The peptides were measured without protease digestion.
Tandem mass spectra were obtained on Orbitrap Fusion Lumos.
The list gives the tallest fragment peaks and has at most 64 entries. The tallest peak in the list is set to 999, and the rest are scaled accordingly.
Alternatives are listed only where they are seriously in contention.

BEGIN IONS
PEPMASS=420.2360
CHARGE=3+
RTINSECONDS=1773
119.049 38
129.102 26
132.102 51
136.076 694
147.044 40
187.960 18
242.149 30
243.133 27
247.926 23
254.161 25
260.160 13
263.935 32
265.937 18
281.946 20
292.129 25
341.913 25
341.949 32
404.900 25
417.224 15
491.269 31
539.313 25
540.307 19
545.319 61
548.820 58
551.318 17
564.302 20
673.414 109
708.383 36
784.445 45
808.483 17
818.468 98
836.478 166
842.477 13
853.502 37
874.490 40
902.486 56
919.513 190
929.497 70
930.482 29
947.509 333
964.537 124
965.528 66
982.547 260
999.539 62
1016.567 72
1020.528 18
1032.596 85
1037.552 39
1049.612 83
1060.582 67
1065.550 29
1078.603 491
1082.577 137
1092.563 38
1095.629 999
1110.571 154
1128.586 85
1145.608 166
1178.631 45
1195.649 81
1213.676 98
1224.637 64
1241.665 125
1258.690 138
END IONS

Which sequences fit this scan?
YPRYKKYQL (prob. 0.99)

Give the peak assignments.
{"132.10": "y1", "260.16": "y2", "551.32": "y4", "842.48": "y6", "1095.63": "y8", "417.22": "b3", "708.38": "b5", "836.48": "b6", "999.54": "b7", "564.30": "b8^2+", "242.15": "y2-18", "243.13": "y2-17", "1078.60": "y8-17", "818.47": "b6-18", "491.27": "b7-18^2+", "1110.57": "b8-17", "808.48": "a6", "1258.69": "p", "254.16": "internal-PR", "292.13": "internal-YQ", "545.32": "internal-PRYK", "673.41": "internal-PRYKK", "136.08": "Imm-Y"}

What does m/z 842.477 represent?
The identity of the m/z 842.477 peak is y6: the last 6 residues (YKKYQL), charge 1+.

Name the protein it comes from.
Transcription regulator protein BACH2 (BACH2, Q9BYV9), residues 228 to 236.

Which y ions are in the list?
y1, y2, y4, y6 and y8.

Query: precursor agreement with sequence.
Theory gives m/z 420.2363; the error is then -0.7 ppm.